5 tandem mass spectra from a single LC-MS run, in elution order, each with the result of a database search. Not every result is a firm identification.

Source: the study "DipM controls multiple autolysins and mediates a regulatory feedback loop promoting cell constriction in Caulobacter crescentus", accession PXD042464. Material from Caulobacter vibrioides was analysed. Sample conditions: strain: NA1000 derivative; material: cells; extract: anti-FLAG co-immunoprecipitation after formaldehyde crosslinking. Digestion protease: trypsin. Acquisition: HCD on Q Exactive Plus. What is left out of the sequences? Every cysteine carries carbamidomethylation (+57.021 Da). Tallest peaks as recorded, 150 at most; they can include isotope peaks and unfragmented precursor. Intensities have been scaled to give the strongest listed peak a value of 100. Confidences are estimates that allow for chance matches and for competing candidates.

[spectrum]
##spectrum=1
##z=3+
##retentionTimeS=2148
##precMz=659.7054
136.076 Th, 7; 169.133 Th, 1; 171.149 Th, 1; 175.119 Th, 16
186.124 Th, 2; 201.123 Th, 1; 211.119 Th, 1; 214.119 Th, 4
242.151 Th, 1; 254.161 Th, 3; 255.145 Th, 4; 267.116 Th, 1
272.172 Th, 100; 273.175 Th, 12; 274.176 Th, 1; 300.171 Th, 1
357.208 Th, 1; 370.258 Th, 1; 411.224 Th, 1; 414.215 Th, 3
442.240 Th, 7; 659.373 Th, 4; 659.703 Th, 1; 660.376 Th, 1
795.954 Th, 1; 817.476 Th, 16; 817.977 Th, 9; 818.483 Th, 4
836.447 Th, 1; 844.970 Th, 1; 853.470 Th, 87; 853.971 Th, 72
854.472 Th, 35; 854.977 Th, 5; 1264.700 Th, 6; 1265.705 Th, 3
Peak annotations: 175.119 -> y1+, 272.172 -> y2+, 357.208 -> y6++, 1264.700 -> b13+, 795.954 -> b16++, 853.470 -> b17++, 254.161 -> y2-H2O+, 255.145 -> y2-NH3+, 211.119 -> b2-NH3+, 659.703 -> parent+++, 411.224 -> PVVD internal, 442.240 -> DVAR internal, 273.175 -> y2+ isotope, 274.176 -> y2+ 2nd isotope, 853.971 -> b17++ isotope, 854.472 -> b17++ 2nd isotope, 854.977 -> b17++ 3rd isotope, 1265.705 -> b13+ isotope
Leading candidate: ARGSNLALAPVVDVARDPR
Certainty: 90%
Matched intensity: 85% | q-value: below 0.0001 | Taxon: Caulobacter vibrioides | Precursor neutral mass: 1976.094 Da

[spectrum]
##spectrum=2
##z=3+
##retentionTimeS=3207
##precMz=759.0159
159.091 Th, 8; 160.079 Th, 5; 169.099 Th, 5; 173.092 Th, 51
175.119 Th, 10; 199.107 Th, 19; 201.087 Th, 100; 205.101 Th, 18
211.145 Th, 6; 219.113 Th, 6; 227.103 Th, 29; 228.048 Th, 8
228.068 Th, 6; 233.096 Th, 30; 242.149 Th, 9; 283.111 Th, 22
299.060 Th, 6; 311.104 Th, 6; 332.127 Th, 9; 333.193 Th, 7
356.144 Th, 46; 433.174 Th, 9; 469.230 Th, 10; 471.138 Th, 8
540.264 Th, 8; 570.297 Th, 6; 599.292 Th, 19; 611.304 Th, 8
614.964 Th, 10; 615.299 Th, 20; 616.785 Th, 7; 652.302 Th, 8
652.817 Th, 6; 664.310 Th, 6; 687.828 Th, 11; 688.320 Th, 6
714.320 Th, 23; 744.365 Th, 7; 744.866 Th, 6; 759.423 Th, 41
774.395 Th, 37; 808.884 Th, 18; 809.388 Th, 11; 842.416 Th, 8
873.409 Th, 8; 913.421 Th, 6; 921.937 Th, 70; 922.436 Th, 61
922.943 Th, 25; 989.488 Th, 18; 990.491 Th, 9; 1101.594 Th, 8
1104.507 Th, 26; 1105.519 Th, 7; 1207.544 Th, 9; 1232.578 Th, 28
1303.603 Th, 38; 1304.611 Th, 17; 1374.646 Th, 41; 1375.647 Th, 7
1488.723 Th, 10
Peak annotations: 175.119 -> y1+, 599.292 -> y4+, 714.320 -> y5+, 842.416 -> y6+, 989.488 -> y7+, 1104.507 -> y8+, 1232.578 -> y9+, 616.785 -> y9++, 1303.603 -> y10+, 652.302 -> y10++, 1374.646 -> y11+, 687.828 -> y11++, 744.365 -> y12++, 808.884 -> y13++, 873.409 -> y14++, 921.937 -> y15++, 201.087 -> b2+, 332.127 -> b3+, 433.174 -> b4+, 913.421 -> y15-NH3++, 173.092 -> a2+, 199.107 -> TP internal, 205.101 -> MT-CO internal, 227.103 -> PE internal, 233.096 -> MT internal, 356.144 -> PEE internal, 469.230 -> PEEL internal, 540.264 -> PEELA internal, 611.304 -> PEELAA internal, 744.866 -> y12++ isotope, 809.388 -> y13++ isotope, 922.436 -> y15++ isotope, 922.943 -> y15++ 2nd isotope, 990.491 -> y7+ isotope, 1105.519 -> y8+ isotope, 1304.611 -> y10+ isotope, 1375.647 -> y11+ isotope
Leading candidate: AEMTPEELAAQDFKDNFYR
Certainty: 99%
Matched intensity: 76% | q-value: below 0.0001 | Taxon: Caulobacter vibrioides | Precursor neutral mass: 2274.026 Da

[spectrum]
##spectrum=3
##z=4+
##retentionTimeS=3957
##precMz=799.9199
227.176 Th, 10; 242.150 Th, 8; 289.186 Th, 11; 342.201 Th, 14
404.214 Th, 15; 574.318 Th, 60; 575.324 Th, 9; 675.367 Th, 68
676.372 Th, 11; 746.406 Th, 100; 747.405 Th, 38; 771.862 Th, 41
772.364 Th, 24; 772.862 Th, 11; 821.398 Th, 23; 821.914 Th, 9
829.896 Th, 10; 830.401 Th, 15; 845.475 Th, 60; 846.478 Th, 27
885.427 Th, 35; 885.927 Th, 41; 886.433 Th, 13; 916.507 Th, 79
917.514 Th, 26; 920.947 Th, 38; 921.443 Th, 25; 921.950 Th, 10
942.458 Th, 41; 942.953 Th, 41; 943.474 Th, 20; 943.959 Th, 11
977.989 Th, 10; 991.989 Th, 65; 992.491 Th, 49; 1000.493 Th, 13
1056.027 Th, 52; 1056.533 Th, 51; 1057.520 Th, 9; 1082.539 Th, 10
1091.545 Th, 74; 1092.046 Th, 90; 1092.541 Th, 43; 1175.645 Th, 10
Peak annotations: 289.186 -> y3+, 404.214 -> y4+, 574.318 -> y6+, 675.367 -> y7+, 746.406 -> y8+, 845.475 -> y9+, 916.507 -> y10+, 227.176 -> b2+, 342.201 -> b3+, 1175.645 -> b10+, 942.458 -> b16++, 991.989 -> b17++, 1056.027 -> b18++, 1091.545 -> b19++, 1082.539 -> b19-H2O++, 242.150 -> AVA internal, 575.324 -> y6+ isotope, 676.372 -> y7+ isotope, 747.405 -> y8+ isotope, 846.478 -> y9+ isotope, 917.514 -> y10+ isotope, 942.953 -> b16++ isotope, 992.491 -> b17++ isotope, 1056.533 -> b18++ isotope, 1092.046 -> b19++ isotope, 1092.541 -> b19++ 2nd isotope
Leading candidate: LLDPPLHEFLPHTEEDVQAVAVATGLDAAK
Certainty: 90%
Matched intensity: 75% | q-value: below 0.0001 | Taxon: Caulobacter vibrioides | Precursor neutral mass: 3195.650 Da

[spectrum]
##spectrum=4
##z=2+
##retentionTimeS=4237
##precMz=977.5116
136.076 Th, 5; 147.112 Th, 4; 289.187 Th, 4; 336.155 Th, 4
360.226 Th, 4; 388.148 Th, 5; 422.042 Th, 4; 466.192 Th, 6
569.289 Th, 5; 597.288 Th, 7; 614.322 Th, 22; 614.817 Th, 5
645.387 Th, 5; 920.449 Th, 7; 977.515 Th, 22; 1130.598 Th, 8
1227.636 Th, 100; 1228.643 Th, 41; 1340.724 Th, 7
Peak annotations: 920.449 -> y7+, 1130.598 -> y9+, 1227.636 -> y10+, 1340.724 -> y11+, 614.322 -> b6+, 597.288 -> b6-NH3+, 977.515 -> parent++, 388.148 -> NSAD internal, 1228.643 -> y10+ isotope
Leading candidate: LNSADLLPPITWSELER
Certainty: 90%
Matched intensity: 83% | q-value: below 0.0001 | Taxon: Caulobacter vibrioides | Precursor neutral mass: 1953.009 Da

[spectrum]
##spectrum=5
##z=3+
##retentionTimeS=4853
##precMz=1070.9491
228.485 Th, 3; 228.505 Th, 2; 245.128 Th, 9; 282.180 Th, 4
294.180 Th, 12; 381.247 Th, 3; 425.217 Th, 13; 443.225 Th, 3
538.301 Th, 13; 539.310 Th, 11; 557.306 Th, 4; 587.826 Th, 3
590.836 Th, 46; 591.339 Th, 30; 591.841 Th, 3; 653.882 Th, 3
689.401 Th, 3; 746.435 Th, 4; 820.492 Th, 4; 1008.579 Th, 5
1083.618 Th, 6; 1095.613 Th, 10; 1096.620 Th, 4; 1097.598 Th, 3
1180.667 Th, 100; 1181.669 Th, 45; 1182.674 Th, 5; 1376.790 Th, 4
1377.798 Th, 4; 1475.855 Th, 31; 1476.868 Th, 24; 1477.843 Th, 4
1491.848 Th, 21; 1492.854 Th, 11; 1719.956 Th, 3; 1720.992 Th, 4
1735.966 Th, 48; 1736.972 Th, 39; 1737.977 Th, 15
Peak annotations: 1083.618 -> y11+, 1180.667 -> y12+, 590.836 -> y12++, 1491.848 -> y15+, 746.435 -> y15++, 1735.966 -> y17+, 557.306 -> b7+, 1008.579 -> b12+, 1095.613 -> b13+, 1376.790 -> b16+, 1475.855 -> b17+, 1719.956 -> b19+, 587.826 -> b14-H2O++, 245.128 -> PF internal, 282.180 -> PLA internal, 381.247 -> PLAV internal, 443.225 -> PFPT internal, 591.339 -> y12++ isotope, 591.841 -> y12++ 2nd isotope, 1096.620 -> b13+ isotope, 1181.669 -> y12+ isotope, 1182.674 -> y12+ 2nd isotope, 1377.798 -> b16+ isotope, 1476.868 -> b17+ isotope, 1492.854 -> y15+ isotope, 1736.972 -> y17+ isotope, 1737.977 -> y17+ 2nd isotope
Leading candidate: AATGAGKPGLAISPLAVPFPTIPPIAGVEIATGR
Certainty: 60%
Precursor neutral mass: 3209.825 Da